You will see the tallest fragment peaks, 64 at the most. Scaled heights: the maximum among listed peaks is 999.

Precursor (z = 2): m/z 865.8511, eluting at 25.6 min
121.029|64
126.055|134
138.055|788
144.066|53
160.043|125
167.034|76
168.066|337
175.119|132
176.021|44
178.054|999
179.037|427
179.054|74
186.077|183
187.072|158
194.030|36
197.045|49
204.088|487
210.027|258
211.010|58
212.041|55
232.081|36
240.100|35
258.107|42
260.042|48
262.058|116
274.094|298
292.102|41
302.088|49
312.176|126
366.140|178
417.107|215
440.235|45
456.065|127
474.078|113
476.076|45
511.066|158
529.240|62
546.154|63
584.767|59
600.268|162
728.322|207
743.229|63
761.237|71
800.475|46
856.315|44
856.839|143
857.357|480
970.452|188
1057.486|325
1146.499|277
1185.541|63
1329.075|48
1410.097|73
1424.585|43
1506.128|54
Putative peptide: C(+39.99)SGEEQSLEQC(+57.02)QHR 0.70
Fragment annotation:
175.12,y1
312.18,y2
417.11,b4
440.24,y3
529.24,y8^2+
546.15,b5
584.77,y9-NH3^2+
600.27,y4
728.32,y5
743.23,b7-H2O
761.24,b7
856.32,b8-H2O
856.84,prec-H2O^2+
857.36,y6
970.45,y7
1057.49,y8
1185.54,y9

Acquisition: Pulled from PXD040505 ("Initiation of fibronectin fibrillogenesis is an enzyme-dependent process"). Species of origin: Homo sapiens. enzyme=trypsin. For these spectra the fragmentation method was HCD.